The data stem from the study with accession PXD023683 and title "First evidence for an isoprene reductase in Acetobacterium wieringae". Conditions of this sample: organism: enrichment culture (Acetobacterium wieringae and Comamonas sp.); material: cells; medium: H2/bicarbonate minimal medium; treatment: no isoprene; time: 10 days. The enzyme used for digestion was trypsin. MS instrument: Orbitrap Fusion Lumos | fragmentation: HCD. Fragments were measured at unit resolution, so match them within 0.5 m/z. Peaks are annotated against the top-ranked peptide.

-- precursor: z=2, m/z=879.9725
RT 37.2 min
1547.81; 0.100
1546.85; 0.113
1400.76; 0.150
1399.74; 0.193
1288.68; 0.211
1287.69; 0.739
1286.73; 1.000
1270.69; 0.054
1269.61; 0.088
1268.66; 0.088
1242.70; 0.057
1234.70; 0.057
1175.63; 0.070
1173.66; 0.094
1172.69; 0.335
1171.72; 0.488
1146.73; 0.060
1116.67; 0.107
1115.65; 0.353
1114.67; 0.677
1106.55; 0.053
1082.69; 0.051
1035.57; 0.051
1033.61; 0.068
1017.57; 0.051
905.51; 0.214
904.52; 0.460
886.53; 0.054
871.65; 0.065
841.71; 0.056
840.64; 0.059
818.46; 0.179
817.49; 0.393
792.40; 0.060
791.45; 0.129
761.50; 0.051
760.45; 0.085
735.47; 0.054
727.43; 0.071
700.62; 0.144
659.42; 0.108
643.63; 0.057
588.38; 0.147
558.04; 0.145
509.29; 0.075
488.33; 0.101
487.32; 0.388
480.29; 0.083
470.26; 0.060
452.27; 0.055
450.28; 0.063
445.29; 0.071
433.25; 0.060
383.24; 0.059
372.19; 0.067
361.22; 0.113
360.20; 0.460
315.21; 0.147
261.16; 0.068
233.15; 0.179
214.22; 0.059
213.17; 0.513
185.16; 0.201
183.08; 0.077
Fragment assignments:
| m/z | ion |
|---|---|
| 487.32 | y_5 |
| 659.42 | y_7 |
| 760.45 | y_8 |
| 817.49 | y_9 |
| 904.52 | y_10 |
| 1017.57 | y_11 |
| 509.29 | y_11++ |
| 1114.67 | y_12 |
| 558.04 | y_12++ |
| 1171.72 | y_13 |
| 1286.73 | y_14 |
| 1399.74 | y_15 |
| 700.62 | y_15++ |
| 1546.85 | y_16 |
| 213.17 | b_2 |
| 360.20 | b_3 |
| 372.19 | y_4-H2O |
| 470.26 | y_5-NH3 |
| 886.53 | y_10-H2O |
| 1268.66 | y_14-H2O |
| 1082.69 | b_11-H2O |
| 185.16 | a_2 |
| 445.29 | a_4 |
| 588.38 | y_6 or b_5 |
| 361.22 | b_3 isotope |
| 488.33 | y_5 isotope |
| 761.50 | y_8 isotope |
| 818.46 | y_9 isotope |
| 905.51 | y_10 isotope |
| 1115.65 | y_12 isotope |
| 1172.69 | y_13 isotope |
| 1269.61 | y_14-H2O isotope |
| 1287.69 | y_14 isotope |
| 1400.76 | y_15 isotope |
| 1547.81 | y_16 isotope |
Peptide: IVFIN(deam)GPLSGTATPTGGR 95%
Molecular formula: C78H127N21O25
Precursor mass error: -0.4 ppm
Matched intensity: 79%
Cleavages seen: 11 of 17
Residues the ladder does not order: I1-V2, A12-T13, P14-R18